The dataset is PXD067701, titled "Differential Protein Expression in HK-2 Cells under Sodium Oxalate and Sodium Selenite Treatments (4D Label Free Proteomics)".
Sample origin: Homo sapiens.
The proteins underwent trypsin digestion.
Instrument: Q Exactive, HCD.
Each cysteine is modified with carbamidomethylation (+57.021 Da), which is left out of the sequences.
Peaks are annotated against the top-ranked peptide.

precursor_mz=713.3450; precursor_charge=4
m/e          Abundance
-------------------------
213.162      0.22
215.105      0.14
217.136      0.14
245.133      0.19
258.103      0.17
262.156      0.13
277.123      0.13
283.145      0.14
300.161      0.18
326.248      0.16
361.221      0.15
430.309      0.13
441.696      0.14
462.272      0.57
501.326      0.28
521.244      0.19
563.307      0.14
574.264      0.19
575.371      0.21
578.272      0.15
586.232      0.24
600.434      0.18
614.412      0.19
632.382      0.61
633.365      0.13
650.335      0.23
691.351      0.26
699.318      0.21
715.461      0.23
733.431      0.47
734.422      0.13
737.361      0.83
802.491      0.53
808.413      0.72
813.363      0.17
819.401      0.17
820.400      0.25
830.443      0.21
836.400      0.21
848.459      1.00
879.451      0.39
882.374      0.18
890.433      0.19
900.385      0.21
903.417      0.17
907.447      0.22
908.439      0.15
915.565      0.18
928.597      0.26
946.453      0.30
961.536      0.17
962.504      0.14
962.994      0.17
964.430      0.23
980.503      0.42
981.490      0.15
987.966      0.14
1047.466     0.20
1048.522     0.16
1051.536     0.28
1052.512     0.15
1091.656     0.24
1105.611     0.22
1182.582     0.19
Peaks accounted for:
563.307  y5
650.335  y6 +S
737.361  y7 +S
808.413  y8 +A
879.451  y9 +A
980.503  y10 +T
1051.536  y11 +A
1182.582  y12 +M
574.264  b4
836.400  b6 +YV
907.447  b7 +A
900.385  b14^2
962.504  y10-H2O
1048.522  y20-H2O^2
283.145  b2-H2O
Likeliest peptide: EK[+43.0058]LCYVALDFEQEMATAASSSSLEK
Confidence: low
Observed mass: 2849.351 Da